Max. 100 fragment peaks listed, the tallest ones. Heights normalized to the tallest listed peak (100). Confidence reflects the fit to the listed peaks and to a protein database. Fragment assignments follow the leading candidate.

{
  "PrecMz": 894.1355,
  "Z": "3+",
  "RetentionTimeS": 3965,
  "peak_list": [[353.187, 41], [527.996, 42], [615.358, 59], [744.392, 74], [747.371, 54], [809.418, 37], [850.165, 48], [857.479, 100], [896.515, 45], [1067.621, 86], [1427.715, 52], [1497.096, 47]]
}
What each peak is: 615.36 (y5), 744.39 (y6 +E), 857.48 (y7 +I), 1067.62 (y9 +PI), 896.52 (b9), 1427.72 (b14)
Proposed peptide: IVGATAHFVTSDLDEGPIIEQNVVR (high)
PTMs: none | Explained intensity: 61% | Backbone bonds with an ion: 6 of 24 | From protein: ACT domain-containing protein (ASPBRDRAFT_27445, A0A1L9URV1) | Species: Aspergillus brasiliensis | Residues the ladder does not order: I1-V9, T10-D14, E15-G16, P17-I18, Q21-R25

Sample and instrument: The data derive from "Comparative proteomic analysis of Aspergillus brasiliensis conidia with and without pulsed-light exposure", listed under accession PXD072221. The sample comes from Aspergillus brasiliensis CBS 101740. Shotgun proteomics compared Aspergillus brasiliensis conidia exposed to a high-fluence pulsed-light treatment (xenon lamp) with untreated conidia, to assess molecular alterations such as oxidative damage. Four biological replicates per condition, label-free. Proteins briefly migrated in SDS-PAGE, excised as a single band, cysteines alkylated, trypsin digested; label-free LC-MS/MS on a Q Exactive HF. Protease: trypsin. The mass spectrometer was Q Exactive HF.